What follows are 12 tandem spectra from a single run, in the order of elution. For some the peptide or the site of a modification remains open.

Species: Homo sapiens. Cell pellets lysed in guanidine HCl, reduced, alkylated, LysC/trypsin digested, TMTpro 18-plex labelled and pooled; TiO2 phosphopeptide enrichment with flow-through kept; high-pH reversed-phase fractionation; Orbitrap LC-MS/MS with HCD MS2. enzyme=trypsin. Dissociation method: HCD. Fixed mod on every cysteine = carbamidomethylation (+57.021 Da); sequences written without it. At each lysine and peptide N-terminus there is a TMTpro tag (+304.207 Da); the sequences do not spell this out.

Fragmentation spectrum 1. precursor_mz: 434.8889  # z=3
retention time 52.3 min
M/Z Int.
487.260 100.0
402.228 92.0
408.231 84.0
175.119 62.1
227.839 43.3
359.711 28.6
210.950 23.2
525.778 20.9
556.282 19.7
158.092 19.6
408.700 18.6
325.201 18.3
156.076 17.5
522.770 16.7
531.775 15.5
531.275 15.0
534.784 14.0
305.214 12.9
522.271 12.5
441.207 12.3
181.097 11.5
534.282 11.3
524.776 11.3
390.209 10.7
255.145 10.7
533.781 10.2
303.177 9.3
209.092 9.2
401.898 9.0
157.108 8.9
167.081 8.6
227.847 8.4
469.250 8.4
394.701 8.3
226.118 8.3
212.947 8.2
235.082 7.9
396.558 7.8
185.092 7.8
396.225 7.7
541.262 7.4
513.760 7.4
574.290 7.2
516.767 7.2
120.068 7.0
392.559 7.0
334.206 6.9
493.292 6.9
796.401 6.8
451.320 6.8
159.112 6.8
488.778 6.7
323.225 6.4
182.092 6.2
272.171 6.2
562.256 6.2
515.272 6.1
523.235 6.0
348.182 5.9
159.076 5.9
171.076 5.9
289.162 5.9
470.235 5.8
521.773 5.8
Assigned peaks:
- 157.108: y1-H2O
- 158.092: y1-NH3
- 167.081: int. PS-H2O
- 175.119: y1
- 185.092: int. PS
- 303.177: y2
- 305.214: cleaved tag
- 325.201: b3²⁺
- 359.711: b4-H3PO4²⁺
- 390.209: y3
- 402.228: precursor-H3PO4³⁺
- 408.700: b4²⁺
- 469.250: y4-H2O
- 470.235: y4-NH3
- 487.260: y4
- 493.292: b2
- 556.282: y5-H3PO4
Potential peptides:
1. STRS(+79.97)PSQR 0.98
Mods: phosphorylation on S4
Molecular formula: C43[13C]7H89N16[15N]2O20P
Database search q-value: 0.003
Protein match: G patch domain-containing protein 8 (GPATCH8, Q9UKJ3)
Observed mass: 1301.645 Da

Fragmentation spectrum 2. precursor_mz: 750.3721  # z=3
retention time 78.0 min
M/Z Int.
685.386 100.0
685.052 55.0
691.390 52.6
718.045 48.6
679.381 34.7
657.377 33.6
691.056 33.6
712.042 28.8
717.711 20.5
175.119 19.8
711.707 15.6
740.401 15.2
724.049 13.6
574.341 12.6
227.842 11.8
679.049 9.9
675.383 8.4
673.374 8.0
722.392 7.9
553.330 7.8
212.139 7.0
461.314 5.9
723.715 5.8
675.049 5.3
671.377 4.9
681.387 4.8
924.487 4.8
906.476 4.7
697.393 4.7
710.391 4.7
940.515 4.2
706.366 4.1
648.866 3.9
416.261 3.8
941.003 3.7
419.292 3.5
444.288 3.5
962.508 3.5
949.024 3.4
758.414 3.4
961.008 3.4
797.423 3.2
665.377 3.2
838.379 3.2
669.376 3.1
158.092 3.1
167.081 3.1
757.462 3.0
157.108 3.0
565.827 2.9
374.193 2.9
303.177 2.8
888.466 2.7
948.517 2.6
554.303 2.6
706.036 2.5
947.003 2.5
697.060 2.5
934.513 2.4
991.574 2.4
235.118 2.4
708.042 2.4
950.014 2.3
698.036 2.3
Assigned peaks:
- 157.108: y1-H2O
- 158.092: y1-NH3
- 175.119: y1
- 303.177: y2
- 416.261: y3
- 461.314: b1
- 565.827: b7-NH3²⁺
- 574.341: b7²⁺
- 657.377: b9-H3PO4²⁺
- 706.366: b9²⁺
- 717.711: precursor-H3PO4³⁺
- 718.045: precursor-H3PO4³⁺ isotope
- 740.401: y7-H3PO4
- 757.462: b4
- 838.379: y7
- 991.574: b6
Potential peptides:
1. RPAQPHRPS(+79.97)PASS(+79.97)LQR 0.55
2. RPAQPHRPS(+79.97)PAS(+79.97)SLQR 0.40
The fragments leave the site open.
Protein match: SH3 and PX domain-containing protein 2A (SH3PXD2A, Q5TCZ1)
Observed mass: 2248.094 Da

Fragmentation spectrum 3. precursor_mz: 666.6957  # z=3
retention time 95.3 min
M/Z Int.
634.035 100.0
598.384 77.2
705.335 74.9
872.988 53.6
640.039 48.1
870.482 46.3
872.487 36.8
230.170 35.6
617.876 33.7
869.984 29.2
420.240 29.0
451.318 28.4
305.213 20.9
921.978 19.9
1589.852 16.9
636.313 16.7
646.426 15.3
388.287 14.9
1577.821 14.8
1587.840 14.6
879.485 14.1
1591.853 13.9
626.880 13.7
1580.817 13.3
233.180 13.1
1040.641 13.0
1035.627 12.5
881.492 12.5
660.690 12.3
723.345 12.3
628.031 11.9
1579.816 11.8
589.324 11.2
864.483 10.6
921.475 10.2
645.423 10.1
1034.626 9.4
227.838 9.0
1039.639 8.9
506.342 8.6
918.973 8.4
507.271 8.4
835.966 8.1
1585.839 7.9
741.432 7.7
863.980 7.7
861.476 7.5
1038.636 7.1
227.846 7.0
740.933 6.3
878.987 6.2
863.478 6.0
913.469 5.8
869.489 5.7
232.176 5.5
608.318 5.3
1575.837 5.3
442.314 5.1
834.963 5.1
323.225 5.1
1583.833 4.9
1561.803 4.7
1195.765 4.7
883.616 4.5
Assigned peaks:
- 305.213: cleaved tag
- 420.240: b1
- 442.314: y2²⁺
- 451.318: y1
- 506.342: y3²⁺
- 507.271: b2
- 598.384: y5²⁺
- 608.318: a3
- 634.035: precursor-H3PO4³⁺
- 636.313: b3
- 660.690: precursor-H2O³⁺
- 705.335: b4-H3PO4
- 740.933: y8-H3PO4²⁺
- 741.432: y8-H3PO4²⁺ isotope
- 883.616: y2
- 1195.765: y5
- 1561.803: y8-NH3
Potential peptides:
1. DSES(+79.97)PSQKK 0.98
Mods: phosphorylation on S4
Molecular formula: C64[13C]21H144N15[15N]6O30P
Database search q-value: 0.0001
Protein match: Treacle protein (TCOF1, Q13428)
Observed mass: 1997.065 Da

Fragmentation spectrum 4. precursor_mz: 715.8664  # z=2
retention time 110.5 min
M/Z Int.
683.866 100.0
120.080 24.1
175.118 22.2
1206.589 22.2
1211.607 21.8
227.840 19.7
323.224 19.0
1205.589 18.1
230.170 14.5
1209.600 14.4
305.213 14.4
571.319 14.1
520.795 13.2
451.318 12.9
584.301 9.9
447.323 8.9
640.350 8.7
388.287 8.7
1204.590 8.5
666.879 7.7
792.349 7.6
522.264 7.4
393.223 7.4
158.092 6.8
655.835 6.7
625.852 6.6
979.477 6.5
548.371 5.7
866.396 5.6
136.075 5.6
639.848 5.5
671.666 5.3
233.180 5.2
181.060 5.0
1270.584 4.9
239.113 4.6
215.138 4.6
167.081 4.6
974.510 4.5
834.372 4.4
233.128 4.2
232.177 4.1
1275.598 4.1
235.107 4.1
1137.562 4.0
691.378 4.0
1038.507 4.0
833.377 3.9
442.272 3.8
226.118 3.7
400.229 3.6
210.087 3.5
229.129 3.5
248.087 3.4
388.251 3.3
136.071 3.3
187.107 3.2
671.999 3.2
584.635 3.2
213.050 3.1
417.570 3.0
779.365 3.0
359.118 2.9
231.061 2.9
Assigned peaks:
- 120.080: immonium F
- 158.092: y1-NH3
- 175.118: y1
- 229.129: y2-NH3
- 305.213: cleaved tag
- 393.223: y3
- 522.264: y4
- 683.866: precursor-CH4SO²⁺
- 779.365: y6
- 866.396: y7
- 974.510: b6-CH4SO
- 979.477: y8
- 1038.507: b6
Potential peptides:
1. M(+15.99)ISQEEFAR 0.99
Mods: oxidation on M1
Molecular formula: C55[13C]7H100N14[15N]2O20S
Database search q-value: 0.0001
Protein match: Lysophospholipid acyltransferase LPCAT4 (LPCAT4, Q643R3)
Observed mass: 1429.718 Da

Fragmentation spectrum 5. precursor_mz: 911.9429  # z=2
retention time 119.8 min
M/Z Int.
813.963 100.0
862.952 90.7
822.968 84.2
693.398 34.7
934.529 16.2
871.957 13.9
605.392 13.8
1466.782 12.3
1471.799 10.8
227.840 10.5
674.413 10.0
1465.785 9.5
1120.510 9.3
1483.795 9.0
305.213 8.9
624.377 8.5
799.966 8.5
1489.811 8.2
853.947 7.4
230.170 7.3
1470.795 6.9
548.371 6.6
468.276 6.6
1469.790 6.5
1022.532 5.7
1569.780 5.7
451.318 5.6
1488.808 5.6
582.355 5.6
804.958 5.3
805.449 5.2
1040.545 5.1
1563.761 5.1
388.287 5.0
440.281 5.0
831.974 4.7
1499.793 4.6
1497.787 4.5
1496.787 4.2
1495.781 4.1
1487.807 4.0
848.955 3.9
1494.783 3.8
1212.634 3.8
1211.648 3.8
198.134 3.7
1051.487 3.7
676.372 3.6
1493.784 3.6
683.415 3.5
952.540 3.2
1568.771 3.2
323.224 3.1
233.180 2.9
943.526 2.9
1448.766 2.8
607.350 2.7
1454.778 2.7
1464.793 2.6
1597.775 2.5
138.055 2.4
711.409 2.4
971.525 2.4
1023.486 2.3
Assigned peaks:
- 305.213: cleaved tag
- 440.281: a1
- 451.318: y1
- 468.276: b1
- 548.371: y2
- 605.392: y3
- 607.350: b2-NH3
- 624.377: b2
- 674.413: y4-H3PO4
- 693.398: b3-H3PO4
- 862.952: precursor-H3PO4²⁺
- 934.529: y6-H3PO4
- 1051.487: b5
- 1120.510: b6-H3PO4
Potential peptides:
1. YRS(+79.97)PYS(+79.97)GPK 0.95
2. YRSPY(+79.97)S(+79.97)GPK 0.05
The fragments leave the site open.
Mods: phosphorylation on S3 and phosphorylation on S6
Molecular formula: C64[13C]14H123N15[15N]4O26P2
Protein match: RNA-binding protein 39 (RBM39, Q14498)
Observed mass: 1821.871 Da

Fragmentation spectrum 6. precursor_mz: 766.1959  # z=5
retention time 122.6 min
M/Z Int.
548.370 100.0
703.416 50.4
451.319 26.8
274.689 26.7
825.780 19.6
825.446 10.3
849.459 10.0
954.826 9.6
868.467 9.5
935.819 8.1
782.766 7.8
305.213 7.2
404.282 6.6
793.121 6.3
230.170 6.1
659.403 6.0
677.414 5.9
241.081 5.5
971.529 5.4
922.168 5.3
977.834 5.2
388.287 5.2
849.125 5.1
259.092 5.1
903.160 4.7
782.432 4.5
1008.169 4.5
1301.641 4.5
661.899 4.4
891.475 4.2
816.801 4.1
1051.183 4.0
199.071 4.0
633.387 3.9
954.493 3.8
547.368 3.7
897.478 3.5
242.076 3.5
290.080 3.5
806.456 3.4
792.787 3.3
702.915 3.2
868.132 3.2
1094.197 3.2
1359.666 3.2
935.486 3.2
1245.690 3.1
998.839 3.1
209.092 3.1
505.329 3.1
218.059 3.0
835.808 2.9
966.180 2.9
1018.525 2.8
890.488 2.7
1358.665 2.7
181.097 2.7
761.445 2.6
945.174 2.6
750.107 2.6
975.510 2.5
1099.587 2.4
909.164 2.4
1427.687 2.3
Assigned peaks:
- 218.059: int. GC
- 241.081: int. EE-H2O
- 259.092: int. EE
- 274.689: y2²⁺
- 290.080: int. CE
- 305.213: cleaved tag
- 404.282: b1
- 451.319: y1
- 505.329: b2
- 548.370: y2
- 633.387: b3
- 659.403: y3-H2O
- 661.899: b6²⁺
- 677.414: y3
- 703.416: b7-H3PO4²⁺
- 761.445: b4
- 782.432: b15³⁺
- 782.766: b15³⁺ isotope
- 806.456: y4
- 825.446: b16³⁺
- 825.780: b16³⁺ isotope
- 849.125: b17³⁺
- 849.459: b9²⁺
- 868.132: b18³⁺
- 868.467: b18³⁺ isotope
- 890.488: b5
- 935.486: b20³⁺
- 935.819: b20³⁺ isotope
- 954.493: b21³⁺
- 954.826: b21³⁺ isotope
Potential peptides:
1. VTQQEKT(+79.97)PPPRPSPLEAGSDGCEEPK 0.90
2. VTQQEKTPPPRPS(+79.97)PLEAGSDGCEEPK 0.05
The fragments leave the site open.
Mods: phosphorylation on T7
Molecular formula: C143[13C]21H268N37[15N]6O56PS
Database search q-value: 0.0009
Protein match: Spindlin interactor and repressor of chromatin-binding protein (SPINDOC, Q9BUA3)
Observed mass: 3825.943 Da

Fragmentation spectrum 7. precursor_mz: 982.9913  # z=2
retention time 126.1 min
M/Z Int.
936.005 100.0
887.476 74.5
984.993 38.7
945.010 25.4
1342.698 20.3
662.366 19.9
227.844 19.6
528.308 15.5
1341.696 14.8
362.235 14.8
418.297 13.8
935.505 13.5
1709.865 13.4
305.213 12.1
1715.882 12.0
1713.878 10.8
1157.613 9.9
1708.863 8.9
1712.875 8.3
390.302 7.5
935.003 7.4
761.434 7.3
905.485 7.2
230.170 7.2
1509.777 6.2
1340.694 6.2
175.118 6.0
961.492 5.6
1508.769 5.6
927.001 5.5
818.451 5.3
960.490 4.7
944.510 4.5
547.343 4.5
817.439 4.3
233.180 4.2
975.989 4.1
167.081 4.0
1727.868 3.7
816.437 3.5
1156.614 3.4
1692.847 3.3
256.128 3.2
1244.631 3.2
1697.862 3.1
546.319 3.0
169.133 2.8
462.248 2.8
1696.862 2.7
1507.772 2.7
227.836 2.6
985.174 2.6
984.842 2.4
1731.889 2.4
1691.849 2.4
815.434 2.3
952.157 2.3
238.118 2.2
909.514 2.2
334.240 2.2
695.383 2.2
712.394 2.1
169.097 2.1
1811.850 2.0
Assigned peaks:
- 175.118: y1
- 305.213: cleaved tag
- 334.240: a1
- 362.235: b1
- 528.308: b3-H2O
- 546.319: b3
- 712.394: b5-H3PO4
- 815.434: y8
Potential peptides:
1. GPSPS(+79.97)PVGSPASVAQSR 0.45
2. GPSPSPVGS(+79.97)PASVAQSR 0.35
3. other 0.20
The fragments leave the site open.
Protein match: AT-rich interactive domain-containing protein 1A (ARID1A, O14497)
Observed mass: 1963.968 Da

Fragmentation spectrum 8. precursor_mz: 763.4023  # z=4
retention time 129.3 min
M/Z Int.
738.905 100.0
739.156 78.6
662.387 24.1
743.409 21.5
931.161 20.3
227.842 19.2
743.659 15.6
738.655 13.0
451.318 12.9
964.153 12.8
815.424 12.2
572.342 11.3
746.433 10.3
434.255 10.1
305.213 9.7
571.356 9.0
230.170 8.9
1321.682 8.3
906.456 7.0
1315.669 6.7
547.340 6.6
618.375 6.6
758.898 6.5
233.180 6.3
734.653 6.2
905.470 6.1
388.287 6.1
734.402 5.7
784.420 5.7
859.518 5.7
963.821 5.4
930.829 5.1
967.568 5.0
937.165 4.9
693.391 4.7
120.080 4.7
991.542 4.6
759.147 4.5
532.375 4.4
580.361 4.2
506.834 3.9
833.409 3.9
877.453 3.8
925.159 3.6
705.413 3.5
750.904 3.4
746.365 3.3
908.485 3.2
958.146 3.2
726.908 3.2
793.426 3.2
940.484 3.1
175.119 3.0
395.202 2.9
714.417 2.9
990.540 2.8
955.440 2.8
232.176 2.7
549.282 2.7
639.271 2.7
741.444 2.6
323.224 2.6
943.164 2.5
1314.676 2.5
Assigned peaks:
- 305.213: cleaved tag
- 434.255: b1
- 451.318: y1
- 506.834: y3²⁺
- 547.340: b2
- 571.356: y4²⁺
- 572.342: b8²⁺
- 580.361: y2
- 618.375: b3
- 662.387: b10-H3PO4²⁺
- 693.391: y6²⁺
- 726.908: b11-H3PO4²⁺
- 738.905: precursor-H3PO4⁴⁺
- 739.156: precursor-H3PO4⁴⁺ isotope
- 746.433: b4
- 750.904: y7²⁺
- 758.898: precursor-H2O⁴⁺
- 759.147: precursor-NH3⁴⁺
- 784.420: b12-H3PO4²⁺
- 815.424: y8²⁺
- 833.409: b12²⁺
- 859.518: b5
- 905.470: y10-H3PO4²⁺
- 906.456: b14-H3PO4²⁺
- 955.440: b14²⁺
Potential peptides:
1. ELAQIAGRPT(+79.97)EDEDEKEK 0.99
Mods: phosphorylation on T10
Molecular formula: C109[13C]21H216N27[15N]6O47P
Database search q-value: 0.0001
Protein match: Protein phosphatase 1G (PPM1G, O15355)
Observed mass: 3049.580 Da

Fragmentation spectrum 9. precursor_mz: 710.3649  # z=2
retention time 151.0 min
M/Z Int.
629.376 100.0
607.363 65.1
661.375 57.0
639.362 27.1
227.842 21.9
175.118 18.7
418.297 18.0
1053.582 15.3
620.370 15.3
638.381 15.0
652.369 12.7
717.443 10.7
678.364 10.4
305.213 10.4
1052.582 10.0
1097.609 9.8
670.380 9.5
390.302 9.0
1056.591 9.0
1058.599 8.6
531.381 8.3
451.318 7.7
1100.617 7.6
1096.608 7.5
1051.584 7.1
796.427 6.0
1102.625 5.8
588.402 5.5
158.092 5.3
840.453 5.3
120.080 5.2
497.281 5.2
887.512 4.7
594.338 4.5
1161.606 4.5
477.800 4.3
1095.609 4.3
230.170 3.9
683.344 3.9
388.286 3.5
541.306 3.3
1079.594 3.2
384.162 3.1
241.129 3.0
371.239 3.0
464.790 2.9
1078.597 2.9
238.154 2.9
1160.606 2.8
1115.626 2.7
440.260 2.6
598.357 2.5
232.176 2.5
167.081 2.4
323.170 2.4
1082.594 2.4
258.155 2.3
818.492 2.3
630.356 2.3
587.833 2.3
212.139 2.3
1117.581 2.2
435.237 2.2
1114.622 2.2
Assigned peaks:
- 158.092: y1-NH3
- 175.118: y1
- 258.155: y2-CH4SO
- 305.213: cleaved tag
- 371.239: y3-CH4SO
- 390.302: a1
- 418.297: b1
- 435.237: y3
- 531.381: b2
- 588.402: b3
- 661.375: precursor-H3PO4²⁺
- 678.364: precursor-CH4SO²⁺
- 717.443: b4
- 818.492: b5
- 887.512: b6-H3PO4
Potential peptides:
1. ILGETS(+79.97)LM(+15.99)R 0.95
Mods: phosphorylation on S6 and oxidation on M8
Molecular formula: C51[13C]7H104N13[15N]2O21PS
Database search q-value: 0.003
Protein match: Serine/threonine-protein kinase Chk2 (CHEK2, O96017)
Observed mass: 1418.715 Da

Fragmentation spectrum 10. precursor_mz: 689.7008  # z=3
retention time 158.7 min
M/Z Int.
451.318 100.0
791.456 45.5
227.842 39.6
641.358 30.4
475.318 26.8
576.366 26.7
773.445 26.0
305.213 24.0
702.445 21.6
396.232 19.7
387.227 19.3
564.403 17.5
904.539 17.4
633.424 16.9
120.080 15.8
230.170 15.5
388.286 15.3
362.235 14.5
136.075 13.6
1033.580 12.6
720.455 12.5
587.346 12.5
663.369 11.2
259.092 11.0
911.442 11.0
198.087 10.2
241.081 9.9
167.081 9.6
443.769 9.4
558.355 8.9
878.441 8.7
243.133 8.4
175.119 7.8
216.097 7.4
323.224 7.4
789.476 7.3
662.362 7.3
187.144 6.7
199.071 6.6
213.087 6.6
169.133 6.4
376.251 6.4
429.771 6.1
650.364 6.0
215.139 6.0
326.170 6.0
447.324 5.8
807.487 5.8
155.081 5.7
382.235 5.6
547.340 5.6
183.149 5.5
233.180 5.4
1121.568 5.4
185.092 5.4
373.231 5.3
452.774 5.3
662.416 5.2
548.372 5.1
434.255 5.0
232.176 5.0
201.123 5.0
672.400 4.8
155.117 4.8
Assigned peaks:
- 187.144: int. IT-CO
- 198.087: int. TN-H2O
- 215.139: int. IT
- 216.097: int. TN
- 241.081: int. EE-H2O
- 243.133: int. LE
- 259.092: int. EE
- 305.213: cleaved tag
- 362.235: b1
- 447.324: a2
- 451.318: y1
- 475.318: b2
- 548.372: a3
- 558.355: b3-H2O
- 564.403: y2
- 576.366: b3
- 633.424: y3-H3PO4
- 672.400: b4-H2O
- 720.455: y4-H3PO4
- 773.445: b5-H2O
- 791.456: b5
- 807.487: y5-H3PO4
- 904.539: b6
- 1033.580: b7
Potential peptides:
1. GITNTLEESSS(+79.97)LK 0.85
2. GITNTLEESS(+79.97)SLK 0.10
The fragments leave the site open.
Mods: phosphorylation on S11
Molecular formula: C73[13C]14H150N17[15N]4O33P
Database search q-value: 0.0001
Protein match: DNA excision repair protein ERCC-5 (ERCC5, P28715)
Observed mass: 2066.081 Da

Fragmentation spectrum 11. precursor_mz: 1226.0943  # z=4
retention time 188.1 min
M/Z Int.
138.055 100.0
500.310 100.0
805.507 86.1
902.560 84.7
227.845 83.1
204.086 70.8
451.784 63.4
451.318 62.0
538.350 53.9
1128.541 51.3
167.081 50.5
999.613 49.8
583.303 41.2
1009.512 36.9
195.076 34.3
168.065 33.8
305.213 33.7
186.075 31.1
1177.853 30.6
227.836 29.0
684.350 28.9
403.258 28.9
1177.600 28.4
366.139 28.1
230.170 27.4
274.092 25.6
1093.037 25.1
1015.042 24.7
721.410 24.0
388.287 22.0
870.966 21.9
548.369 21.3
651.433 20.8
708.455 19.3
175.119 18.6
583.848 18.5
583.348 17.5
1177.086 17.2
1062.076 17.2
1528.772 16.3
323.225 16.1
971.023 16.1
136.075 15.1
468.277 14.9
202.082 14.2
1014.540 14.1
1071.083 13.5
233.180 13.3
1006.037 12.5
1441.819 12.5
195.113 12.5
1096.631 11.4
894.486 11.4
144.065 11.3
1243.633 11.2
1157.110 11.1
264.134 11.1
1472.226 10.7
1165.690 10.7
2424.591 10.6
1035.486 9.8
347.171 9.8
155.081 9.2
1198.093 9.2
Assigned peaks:
- 136.075: immonium Y
- 155.081: int. PG
- 195.113: int. PP
- 202.082: int. NS
- 305.213: cleaved tag
- 403.258: y5²⁺
- 451.318: y1
- 451.784: y6²⁺
- 468.277: b1
- 500.310: y7²⁺
- 538.350: y2
- 583.303: b2
- 583.348: y9-H3PO4²⁺
- 583.848: y9-H3PO4²⁺ isotope
- 651.433: y3
- 684.350: b3
- 708.455: y4
- 721.410: b7²⁺
- 805.507: y5
- 870.966: b10²⁺
- 894.486: b5
- 902.560: y6
- 971.023: b12²⁺
- 999.613: y7
- 1009.512: b6
- 1014.540: b13²⁺
- 1015.042: b13²⁺ isotope
- 1062.076: b14-H2O²⁺
- 1071.083: b14²⁺
- 1165.690: y9-H3PO4
- 1441.819: b7
Potential peptides:
1. YDTPIDKPSDSLSIGNGDNSQQISNSDT(+79.97)PS(+79.97)PPPGLSK 0.40
2. YDTPIDKPSDSLSIGNGDNSQQIS(+79.97)NSDTPS(+79.97)PPPGLSK 0.20
3. YDTPIDKPSDSLSIGNGDNS(+79.97)QQISNSDTPS(+79.97)PPPGLSK 0.15
4. YDTPIDKPSDSLSIGNGDNSQQISNS(+79.97)DTPS(+79.97)PPPGLSK 0.15
The fragments leave the site open.
Protein match: CCR4-NOT transcription complex subunit 4 (CNOT4, O95628)
Observed mass: 4900.348 Da

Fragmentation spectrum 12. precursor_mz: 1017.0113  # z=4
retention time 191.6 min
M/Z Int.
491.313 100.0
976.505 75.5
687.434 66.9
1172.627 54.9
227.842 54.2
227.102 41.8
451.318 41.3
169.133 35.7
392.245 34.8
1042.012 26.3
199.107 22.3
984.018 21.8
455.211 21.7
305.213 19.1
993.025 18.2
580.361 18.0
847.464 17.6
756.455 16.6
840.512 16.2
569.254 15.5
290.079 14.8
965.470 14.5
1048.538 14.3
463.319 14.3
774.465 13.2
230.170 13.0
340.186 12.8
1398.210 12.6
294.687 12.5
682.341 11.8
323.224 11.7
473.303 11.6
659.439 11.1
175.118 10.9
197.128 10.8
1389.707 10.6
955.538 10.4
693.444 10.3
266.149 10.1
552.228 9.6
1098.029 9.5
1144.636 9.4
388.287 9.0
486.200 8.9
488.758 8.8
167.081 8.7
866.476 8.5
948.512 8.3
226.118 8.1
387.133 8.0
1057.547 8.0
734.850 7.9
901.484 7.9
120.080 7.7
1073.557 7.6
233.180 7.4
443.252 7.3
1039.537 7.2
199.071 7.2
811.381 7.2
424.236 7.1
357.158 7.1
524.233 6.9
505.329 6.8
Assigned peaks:
- 120.080: immonium F
- 169.133: int. VP-CO
- 197.128: int. VP
- 199.107: int. EP-CO
- 227.102: int. EP
- 290.079: int. CE
- 305.213: cleaved tag
- 340.186: int. PEI
- 357.158: int. PVC
- 387.133: int. CEP
- 392.245: b1
- 451.318: y1
- 455.211: int. PEID
- 463.319: a2
- 473.303: b2-H2O
- 486.200: int. PVCE
- 491.313: b2
- 569.254: int. PEIDN
- 580.361: y2
- 659.439: a4
- 682.341: int. PEIDNI
- 687.434: b4
- 693.444: y3
- 840.512: y4
- 847.464: b5
- 866.476: y9²⁺
- 948.512: a6
- 955.538: y5
- 976.505: b6
- 993.025: y12-H3PO4²⁺
- 1042.012: y12²⁺
- 1057.547: y13-H3PO4²⁺
- 1073.557: b7
- 1098.029: y13-NH3²⁺
- 1144.636: a8
- 1172.627: b8
- 1398.210: y19-H3PO4²⁺
Potential peptides:
1. SVPVCEPVPEIDNIEPSS(+79.97)NKDDDFLEK 0.50
2. SVPVCEPVPEIDNIEPS(+79.97)SNKDDDFLEK 0.45
The fragments leave the site open.
Protein match: Activating transcription factor 7-interacting protein 1 (ATF7IP, Q6VMQ6)
Observed mass: 4064.016 Da